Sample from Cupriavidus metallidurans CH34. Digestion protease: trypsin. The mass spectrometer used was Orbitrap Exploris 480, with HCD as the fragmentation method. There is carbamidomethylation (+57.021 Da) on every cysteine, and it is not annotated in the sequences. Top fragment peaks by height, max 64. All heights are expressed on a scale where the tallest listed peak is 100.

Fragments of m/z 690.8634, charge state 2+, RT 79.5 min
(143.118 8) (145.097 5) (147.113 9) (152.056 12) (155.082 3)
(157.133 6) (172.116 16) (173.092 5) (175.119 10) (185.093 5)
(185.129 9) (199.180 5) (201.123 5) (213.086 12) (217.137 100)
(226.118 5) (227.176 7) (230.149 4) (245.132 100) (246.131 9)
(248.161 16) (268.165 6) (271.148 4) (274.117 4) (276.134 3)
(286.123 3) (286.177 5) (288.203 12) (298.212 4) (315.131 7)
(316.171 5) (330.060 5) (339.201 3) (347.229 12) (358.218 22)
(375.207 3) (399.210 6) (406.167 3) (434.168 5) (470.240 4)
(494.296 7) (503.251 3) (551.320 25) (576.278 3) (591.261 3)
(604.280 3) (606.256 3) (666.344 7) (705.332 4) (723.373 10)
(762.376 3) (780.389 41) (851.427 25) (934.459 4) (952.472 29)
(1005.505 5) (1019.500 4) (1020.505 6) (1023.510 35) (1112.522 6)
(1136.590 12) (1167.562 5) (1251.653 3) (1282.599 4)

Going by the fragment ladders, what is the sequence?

A neutral mass of 1379.712 Da follows from the precursor at m/z 690.8634 with charge 2+.

Stepping through the y ions from the C-terminus, beginning from water plus a proton (19.018):
y1 147.113: +128.095 = K
y2 248.161: +101.048 = T
y3 347.229: +99.068 = V
y4 494.296: +147.067 = F
y5 551.320: +57.024 = G
y6 666.344: +115.024 = a gap consistent with D
y7 723.373: +57.029 = G
y8 780.389: +57.016 = G
y9 851.427: +71.038 = A
y10 952.472: +101.045 = T
y11 1023.510: +71.038 = A
y12 1136.590: +113.080 = L/I
The last y ion falls 244.13 short of MH+, which corresponds to a gap consistent with F + P, or L/I + M

b fragments, read from the N-terminus, starting with one proton (1.007):
b2 245.132: +244.125 = a gap consistent with F + P, or L/I + M
b3 358.218: +113.086 = L/I

Together the steps give {244.125}LATAGG{115.024}GFVTK, with each open stretch written as its mass. L = Leu or Ile.

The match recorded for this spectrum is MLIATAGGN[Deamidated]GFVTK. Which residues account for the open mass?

ML accounts for the 244.125 gap (calc. 244.125).
N[Deamidated] accounts for the 115.024 gap (calc. 115.027).
Peptide mass: 1379.712 Da (calculated).

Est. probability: 0.99
Labelled peaks:
  245.132 b_2
  217.137 a_2
  780.389 y_8
  1023.510 y_11
  952.472 y_10
  851.427 y_9
  551.320 y_5
  358.218 b_3
  248.161 y_2
  347.229 y_3
  1136.590 y_12
  723.373 y_7
  185.129 int(IA)
  147.113 y_1
  666.344 y_6
  494.296 y_4
  227.176 int(LI)
  157.133 int(IA-CO)
  268.165 int(IAT-H2O)
  201.123 int(VT)
  1005.505 y_11-H2O
  286.177 int(IAT)
  199.180 int(LI-CO)
  173.092 int(AT)
  145.097 int(AT-CO)
  298.212 int(LIA)
  230.149 y_2-H2O
  934.459 y_10-H2O
  503.251 y_11-H2O^2
  762.376 y_8-H2O
  155.082 int(AT-H2O)